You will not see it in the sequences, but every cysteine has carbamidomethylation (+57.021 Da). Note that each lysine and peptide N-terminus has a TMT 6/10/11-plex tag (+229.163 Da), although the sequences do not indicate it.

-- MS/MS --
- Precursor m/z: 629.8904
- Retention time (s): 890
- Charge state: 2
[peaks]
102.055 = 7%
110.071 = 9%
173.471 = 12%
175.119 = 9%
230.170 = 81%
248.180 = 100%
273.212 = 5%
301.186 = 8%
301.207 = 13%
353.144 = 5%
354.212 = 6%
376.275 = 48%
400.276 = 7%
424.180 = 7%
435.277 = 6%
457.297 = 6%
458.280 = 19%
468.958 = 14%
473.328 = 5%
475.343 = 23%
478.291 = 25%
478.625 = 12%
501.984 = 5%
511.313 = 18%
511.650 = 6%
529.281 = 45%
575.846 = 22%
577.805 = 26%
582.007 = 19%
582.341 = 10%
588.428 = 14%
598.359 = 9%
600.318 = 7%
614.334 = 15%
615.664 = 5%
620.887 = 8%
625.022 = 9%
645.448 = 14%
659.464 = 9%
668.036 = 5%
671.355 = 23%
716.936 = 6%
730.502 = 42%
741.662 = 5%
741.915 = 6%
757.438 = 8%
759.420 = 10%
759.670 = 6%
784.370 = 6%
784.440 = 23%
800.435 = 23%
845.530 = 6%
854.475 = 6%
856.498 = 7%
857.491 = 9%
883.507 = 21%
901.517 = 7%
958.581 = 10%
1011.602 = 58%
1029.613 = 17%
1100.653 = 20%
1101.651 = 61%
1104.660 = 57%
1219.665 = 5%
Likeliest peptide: APTDGIVK
Posterior probability: 45%
Also possible: APTDGVIK - 30%
These differ by one swap of neighbours.
Neutral mass: 1257.766 Da
Peak assignments, assuming the first: whole tag at 230.170 | a1 at 273.212 | b1 at 301.207 | y1 at 376.275 | y2 at 475.343 | y3 at 588.428 | b4 at 614.334 | precursor-18^2+ at 620.887 | y4 at 645.448 | b5 at 671.355 | b6 at 784.440 | b7 at 883.507 | y7 at 958.581

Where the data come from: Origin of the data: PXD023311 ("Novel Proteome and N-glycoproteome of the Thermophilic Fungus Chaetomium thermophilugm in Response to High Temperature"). Sample from Thermochaetoides thermophila. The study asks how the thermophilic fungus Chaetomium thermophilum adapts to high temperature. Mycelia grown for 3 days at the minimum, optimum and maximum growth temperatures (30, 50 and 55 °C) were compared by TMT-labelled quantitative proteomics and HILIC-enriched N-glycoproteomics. Sample details: strain: CGMCC 3.17990; material: mycelium; medium: CCM medium; time: 3 days growth; temperature: 30, 50 and 55 °C mixed in one TMT set; fraction: 3. Digestion was done with trypsin. Mass spectrometer: Q Exactive Plus. Fragmentation method: HCD.